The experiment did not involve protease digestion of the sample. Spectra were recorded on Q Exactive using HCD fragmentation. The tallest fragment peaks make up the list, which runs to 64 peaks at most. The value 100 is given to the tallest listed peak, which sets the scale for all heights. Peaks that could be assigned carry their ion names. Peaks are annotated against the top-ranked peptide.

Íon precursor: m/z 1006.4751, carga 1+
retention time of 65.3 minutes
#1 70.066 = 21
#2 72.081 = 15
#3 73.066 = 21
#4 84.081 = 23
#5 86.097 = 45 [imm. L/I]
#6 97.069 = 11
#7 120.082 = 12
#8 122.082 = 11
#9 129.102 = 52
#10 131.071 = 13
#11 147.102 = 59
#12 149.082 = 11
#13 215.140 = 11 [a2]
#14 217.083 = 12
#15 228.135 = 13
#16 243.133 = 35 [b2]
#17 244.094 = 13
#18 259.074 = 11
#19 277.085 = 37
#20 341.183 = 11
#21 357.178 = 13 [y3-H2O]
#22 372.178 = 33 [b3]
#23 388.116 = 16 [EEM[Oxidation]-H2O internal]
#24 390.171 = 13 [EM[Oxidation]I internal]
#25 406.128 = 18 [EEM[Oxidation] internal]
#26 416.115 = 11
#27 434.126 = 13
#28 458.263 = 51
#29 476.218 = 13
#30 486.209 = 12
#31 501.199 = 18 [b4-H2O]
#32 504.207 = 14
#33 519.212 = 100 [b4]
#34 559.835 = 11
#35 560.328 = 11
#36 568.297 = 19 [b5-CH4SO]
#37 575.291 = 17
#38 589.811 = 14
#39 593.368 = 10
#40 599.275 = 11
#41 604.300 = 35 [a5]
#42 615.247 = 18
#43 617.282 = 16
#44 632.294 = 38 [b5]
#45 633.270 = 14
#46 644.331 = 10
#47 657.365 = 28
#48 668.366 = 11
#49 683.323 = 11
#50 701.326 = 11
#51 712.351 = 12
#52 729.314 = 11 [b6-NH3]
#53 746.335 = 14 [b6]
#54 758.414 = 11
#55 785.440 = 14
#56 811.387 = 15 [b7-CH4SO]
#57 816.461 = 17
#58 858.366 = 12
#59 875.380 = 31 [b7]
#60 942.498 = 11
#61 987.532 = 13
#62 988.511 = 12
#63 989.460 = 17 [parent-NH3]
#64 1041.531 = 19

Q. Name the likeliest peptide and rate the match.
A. {"LEEM[Oxidation]INEL": "probable"}

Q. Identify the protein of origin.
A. Transmembrane emp24 domain-containing protein 2 (TMED2, Q15363), residues 130 to 137.

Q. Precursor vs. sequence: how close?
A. The calculated value is m/z 1006.4761, and the resulting error is -1.0 ppm.

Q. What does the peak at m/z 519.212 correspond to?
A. That's b4 at m/z 519.212, in other words the first 4 residues (LEEM), charge 1+.